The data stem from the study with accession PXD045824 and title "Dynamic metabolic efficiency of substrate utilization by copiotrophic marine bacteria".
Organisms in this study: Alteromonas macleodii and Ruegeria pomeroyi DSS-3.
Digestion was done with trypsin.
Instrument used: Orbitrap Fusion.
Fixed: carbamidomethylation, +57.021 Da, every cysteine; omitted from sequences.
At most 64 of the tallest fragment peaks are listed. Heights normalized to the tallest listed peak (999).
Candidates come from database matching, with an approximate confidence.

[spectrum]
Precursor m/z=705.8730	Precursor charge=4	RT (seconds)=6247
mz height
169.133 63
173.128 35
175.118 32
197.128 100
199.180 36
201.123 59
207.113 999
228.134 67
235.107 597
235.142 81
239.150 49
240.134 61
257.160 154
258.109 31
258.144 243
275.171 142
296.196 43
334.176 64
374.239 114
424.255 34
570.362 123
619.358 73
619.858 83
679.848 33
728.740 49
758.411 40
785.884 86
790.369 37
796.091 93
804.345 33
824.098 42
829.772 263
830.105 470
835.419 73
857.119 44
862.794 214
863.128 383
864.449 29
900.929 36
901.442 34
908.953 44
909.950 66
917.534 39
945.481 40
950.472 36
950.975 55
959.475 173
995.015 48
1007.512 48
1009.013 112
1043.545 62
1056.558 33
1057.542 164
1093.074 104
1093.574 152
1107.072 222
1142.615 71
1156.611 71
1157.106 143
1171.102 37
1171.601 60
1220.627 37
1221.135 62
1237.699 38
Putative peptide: AYVTSDALRGEQMLRPDFTVPVVQK
Chance of being right: 0.90
Modifications: none
Molecular formula: C125H202N34O38S
Error: -0.4 ppm
Share of listed intensity explained: 61%
Bond coverage: 7 of 24
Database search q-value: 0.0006
Precursor neutral mass: 2819.463 Da
Residues the ladder does not order: A1-Y2, S5-D6, A7-V20, P21-V22, Q24-K25
Fragment annotation:
207.113: a2
235.107: b2
830.105: y22 3+ 13C
863.128: y23 3+ 13C
829.772: y22 3+
258.144: y2-NH3
862.794: y23 3+
257.160: y2-H2O
275.171: y2
570.362: y5
374.239: y3
197.128: VP internal
796.091: y21 3+
228.134: VQ internal
334.176: b3
169.133: VP-CO internal
201.123: VT internal
728.740: y19 3+
296.196: VPV internal
173.128: VT-CO internal
424.255: PVVQ internal
258.109: EQ internal